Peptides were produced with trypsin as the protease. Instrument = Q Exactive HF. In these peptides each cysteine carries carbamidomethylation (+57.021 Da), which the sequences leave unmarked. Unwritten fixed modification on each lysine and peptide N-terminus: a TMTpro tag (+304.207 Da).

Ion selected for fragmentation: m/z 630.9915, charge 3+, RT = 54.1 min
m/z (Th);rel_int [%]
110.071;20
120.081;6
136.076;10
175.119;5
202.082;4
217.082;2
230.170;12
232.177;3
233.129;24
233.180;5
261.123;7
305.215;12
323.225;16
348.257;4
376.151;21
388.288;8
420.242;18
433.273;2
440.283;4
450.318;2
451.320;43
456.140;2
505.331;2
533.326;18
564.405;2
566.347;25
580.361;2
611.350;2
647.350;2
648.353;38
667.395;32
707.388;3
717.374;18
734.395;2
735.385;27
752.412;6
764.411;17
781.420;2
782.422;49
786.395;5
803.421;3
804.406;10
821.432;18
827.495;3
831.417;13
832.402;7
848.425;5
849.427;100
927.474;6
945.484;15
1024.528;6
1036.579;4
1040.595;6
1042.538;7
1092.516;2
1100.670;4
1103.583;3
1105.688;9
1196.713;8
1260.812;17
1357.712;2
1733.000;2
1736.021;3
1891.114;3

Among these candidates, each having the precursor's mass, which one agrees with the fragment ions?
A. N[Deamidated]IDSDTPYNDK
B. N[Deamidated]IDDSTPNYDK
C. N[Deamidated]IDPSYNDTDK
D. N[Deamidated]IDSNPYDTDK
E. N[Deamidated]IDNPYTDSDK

The peptide is N[Deamidated]IDSNPYDTDK (D). The counts of b and y ions that match are 6 for A, 5 for B, 7 for C, 11 for D and 5 for E.

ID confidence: 99%
Ions assigned: 451.32 [y1], 566.35 [y2], 667.40 [y3], 782.42 [y4], 945.48 [y5], 1042.54 [y6], 420.24 [b1], 533.33 [b2], 648.35 [b3], 735.39 [b4], 849.43 [b5], 764.41 [y4-H2O], 927.47 [y5-H2O], 1024.53 [y6-H2O], 717.37 [b4-H2O], 831.42 [b5-H2O], 832.40 [b5-NH3], 1092.52 [b7-NH3], 505.33 [a2], 707.39 [a4], 821.43 [a5], 202.08 [int SN], 217.08 [int DT], 233.13 [int PY-CO], 261.12 [int PY], 376.15 [int PYD], 136.08 [Imm-Y], 305.22 [tag ion]